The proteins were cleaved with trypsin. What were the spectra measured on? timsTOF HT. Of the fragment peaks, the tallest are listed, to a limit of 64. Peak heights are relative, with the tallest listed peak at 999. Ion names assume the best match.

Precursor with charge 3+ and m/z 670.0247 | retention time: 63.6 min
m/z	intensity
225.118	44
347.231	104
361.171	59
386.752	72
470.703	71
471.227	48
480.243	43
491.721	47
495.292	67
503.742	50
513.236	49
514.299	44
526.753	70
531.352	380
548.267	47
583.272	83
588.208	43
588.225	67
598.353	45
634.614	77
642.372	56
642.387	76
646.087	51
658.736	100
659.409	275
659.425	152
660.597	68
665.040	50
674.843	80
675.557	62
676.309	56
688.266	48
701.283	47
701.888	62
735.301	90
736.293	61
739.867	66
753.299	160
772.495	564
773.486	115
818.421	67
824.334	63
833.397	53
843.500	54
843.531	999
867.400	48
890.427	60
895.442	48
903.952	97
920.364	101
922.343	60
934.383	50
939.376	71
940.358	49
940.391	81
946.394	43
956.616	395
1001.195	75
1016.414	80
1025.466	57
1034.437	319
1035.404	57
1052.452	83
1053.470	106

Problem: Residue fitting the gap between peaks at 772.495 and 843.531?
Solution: Delta = 71.036; match: alanine (A) (residue mass 71.037).

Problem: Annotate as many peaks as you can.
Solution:
347.231  y3
531.352  y5
659.409  y6
772.495  y7
386.752  y7++
843.531  y8
956.616  y9
753.299  b7
824.334  b8
939.376  b9
1052.452  b10
642.387  y6-NH3
588.225  b6-H2O
735.301  b7-H2O
736.293  b7-NH3
922.343  b9-NH3
1034.437  b10-H2O

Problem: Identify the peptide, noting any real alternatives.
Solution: SDSNTTFAN[+0.9840]LIALQALTVK
Conf.: 0.95

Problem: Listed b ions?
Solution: b7, b8, b9 and b10.

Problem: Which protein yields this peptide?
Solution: Alpha/beta hydrolase (D1632_03905, A0A3M7LG72), residues 205 to 223 (shared; other genes: 1).